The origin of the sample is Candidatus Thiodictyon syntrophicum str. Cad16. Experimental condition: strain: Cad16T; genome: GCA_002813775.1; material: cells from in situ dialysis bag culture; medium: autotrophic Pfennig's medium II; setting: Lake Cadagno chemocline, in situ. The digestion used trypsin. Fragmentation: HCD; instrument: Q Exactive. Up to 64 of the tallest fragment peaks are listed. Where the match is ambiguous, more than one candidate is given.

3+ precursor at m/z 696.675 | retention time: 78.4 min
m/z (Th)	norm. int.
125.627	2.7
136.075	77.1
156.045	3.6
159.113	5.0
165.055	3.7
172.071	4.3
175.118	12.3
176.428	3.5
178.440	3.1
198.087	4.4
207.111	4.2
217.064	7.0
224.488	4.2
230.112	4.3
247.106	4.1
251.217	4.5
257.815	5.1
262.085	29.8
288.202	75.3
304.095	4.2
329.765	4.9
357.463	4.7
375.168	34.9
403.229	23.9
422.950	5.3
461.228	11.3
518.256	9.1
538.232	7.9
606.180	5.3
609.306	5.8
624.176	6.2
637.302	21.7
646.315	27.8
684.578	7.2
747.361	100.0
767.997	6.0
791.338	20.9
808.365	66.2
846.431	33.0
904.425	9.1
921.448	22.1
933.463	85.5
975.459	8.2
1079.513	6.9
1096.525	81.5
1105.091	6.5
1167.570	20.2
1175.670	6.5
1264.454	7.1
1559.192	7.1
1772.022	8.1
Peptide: M[+15.9949]NIYVGNLAYSVTQDDLR [99%]
Modified residues: oxidation on M1 | Calculated mass: 2086.9994 Da | Bonds covered: 15 of 17
Interpreted peaks: 136.075 (Y immonium); 172.071 (int. GN); 175.118 (y1); 198.087 (b2-CH4SO); 230.112 (int. TQ); 262.085 (b2); 288.202 (y2); 375.168 (b3); 403.229 (y3); 518.256 (y4); 538.232 (b4); 609.306 (a5); 637.302 (b5); 646.315 (y5); 747.361 (y6); 791.338 (b7-NH3); 808.365 (b7); 846.431 (y7); 904.425 (b8-NH3); 921.448 (b8); 933.463 (y8); 975.459 (b9-NH3); 1096.525 (y9); 1167.570 (y10)